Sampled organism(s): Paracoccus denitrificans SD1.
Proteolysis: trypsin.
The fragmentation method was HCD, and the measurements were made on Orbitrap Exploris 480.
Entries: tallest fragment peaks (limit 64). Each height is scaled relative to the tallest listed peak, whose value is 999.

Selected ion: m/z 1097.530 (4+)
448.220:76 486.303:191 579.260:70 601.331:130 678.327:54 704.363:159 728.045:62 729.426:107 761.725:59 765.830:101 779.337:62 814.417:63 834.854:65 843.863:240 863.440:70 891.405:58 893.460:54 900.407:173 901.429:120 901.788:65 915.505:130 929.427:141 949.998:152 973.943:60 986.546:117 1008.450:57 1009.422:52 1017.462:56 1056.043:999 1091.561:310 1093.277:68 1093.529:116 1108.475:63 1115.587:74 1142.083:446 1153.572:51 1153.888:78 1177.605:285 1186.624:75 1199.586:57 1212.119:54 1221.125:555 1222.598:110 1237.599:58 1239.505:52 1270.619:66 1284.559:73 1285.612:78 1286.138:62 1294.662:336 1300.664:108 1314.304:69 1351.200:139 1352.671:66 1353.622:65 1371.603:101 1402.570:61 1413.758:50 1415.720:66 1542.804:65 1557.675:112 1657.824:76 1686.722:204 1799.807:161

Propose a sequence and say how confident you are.
GVQYMVNHPEESWELFSATAPDLKDELNAEAWKDTLPR
Match confidence: almost certain
Competing matches: nothing close

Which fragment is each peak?
448.220 b4, 486.303 y4, 579.260 b5, 601.331 y5, 678.327 b6, 704.363 y18^3+, 728.045 y19^3+, 729.426 y6, 761.725 y20^3+, 779.337 b13^2+, 814.417 y22^3+, 834.854 b14-H2O^2+, 843.863 b14^2+, 863.440 y23^3+, 891.405 b15-H2O^2+, 893.460 y15^2+, 900.407 b15^2+, 915.505 y7, 929.427 b8, 949.998 y16^2+, 973.943 b16^2+, 986.546 y8, 1008.450 b17-H2O^2+, 1017.462 b17^2+, 1056.043 y18^2+, 1091.561 y19^2+, 1093.277 prec-NH3^4+, 1093.529 prec-NH3^4+ 13C, 1115.587 y9, 1142.083 y20^2+, 1153.572 y30^3+, 1177.605 y21^2+, 1186.624 y10, 1212.119 y22-H2O^2+, 1221.125 y22^2+, 1284.559 b11, 1286.138 y23-NH3^2+, 1294.662 y23^2+, 1300.664 y11, 1351.200 y24^2+, 1371.603 b12, 1413.758 y12, 1415.720 y25^2+, 1542.804 y13, 1557.675 b13, 1657.824 y14, 1686.722 b14, 1799.807 b15

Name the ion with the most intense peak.
The peak at m/z 1056.043 comes from y18^2+, that is, the last 18 residues (PDLKDELNAEAWKDTLPR), charge 2+.

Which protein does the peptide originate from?
NlpA lipoprotein (Pden_0036, A1AY09), residues 233 to 270.

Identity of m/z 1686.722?
Assignment for m/z 1686.722: b14, i.e. the first 14 residues (GVQYMVNHPEESWE), charge 1+.